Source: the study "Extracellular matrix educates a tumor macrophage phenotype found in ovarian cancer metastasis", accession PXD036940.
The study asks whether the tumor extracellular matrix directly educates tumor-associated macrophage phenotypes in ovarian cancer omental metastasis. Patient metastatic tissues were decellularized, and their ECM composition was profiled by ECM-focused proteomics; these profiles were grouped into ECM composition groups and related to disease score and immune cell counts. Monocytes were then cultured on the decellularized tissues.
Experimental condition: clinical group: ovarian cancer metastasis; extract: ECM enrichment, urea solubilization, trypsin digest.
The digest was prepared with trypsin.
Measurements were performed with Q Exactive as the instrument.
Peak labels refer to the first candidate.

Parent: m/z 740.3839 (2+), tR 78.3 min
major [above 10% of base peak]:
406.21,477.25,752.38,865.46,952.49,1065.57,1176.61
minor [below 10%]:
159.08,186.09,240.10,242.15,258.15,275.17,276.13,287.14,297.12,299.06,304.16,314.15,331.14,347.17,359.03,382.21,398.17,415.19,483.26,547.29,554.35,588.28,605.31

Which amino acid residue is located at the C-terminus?
The residue is lysine (K).

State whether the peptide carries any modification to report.
None.

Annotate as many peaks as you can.
159.08 b2; 186.09 GQ internal; 242.15 QI internal; 258.15 y2-NH3; 275.17 y2; 276.13 FQ internal; 287.14 b3; 314.15 GQQ internal; 331.14 QAM internal; 347.17 FQA internal; 398.17 b4-NH3; 406.21 y3; 415.19 b4; 477.25 y4; 588.28 y5-NH3; 605.31 y5; 752.38 y6; 865.46 y7; 952.49 y8; 1065.57 y9; 1176.61 y10-NH3

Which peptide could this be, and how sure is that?
#1 TGQQISLFQAMQK, high

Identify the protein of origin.
Plectin (PLEC, Q15149), residues 2919 to 2931 (other genes whose proteins hold it: 1).